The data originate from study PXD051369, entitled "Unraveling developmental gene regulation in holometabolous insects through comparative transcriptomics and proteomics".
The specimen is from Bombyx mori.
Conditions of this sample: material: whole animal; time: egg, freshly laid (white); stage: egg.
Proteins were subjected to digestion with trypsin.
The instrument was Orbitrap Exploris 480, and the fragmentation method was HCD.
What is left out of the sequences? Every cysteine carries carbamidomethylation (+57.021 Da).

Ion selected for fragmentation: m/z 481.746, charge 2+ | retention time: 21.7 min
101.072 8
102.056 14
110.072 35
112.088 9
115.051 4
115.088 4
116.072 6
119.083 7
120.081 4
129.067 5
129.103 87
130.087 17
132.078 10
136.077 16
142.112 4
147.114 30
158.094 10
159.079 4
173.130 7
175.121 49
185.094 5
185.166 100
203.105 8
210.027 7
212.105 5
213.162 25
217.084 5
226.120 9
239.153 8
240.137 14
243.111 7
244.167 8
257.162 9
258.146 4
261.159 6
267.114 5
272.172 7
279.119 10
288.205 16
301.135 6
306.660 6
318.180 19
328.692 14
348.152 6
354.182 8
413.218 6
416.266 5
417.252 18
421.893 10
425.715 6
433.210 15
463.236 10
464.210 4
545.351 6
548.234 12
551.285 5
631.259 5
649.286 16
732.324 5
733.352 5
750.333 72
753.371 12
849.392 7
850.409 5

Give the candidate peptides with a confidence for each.
1) LVTTDDGNK	0.99

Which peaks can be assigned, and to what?
129.103 → y1-H2O
130.087 → y1-NH3
147.114 → y1
185.166 → a2
213.162 → b2
261.159 → y2
318.180 → y3
433.210 → y4
548.234 → y5
649.286 → y6
732.324 → y7-H2O
750.333 → y7
849.392 → y8

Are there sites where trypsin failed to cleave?
Count: 0.

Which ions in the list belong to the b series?
b2.

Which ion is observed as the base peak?
The peak at m/z 185.166 comes from a2, that is, the first 2 residues (LV), charge 1+, minus CO.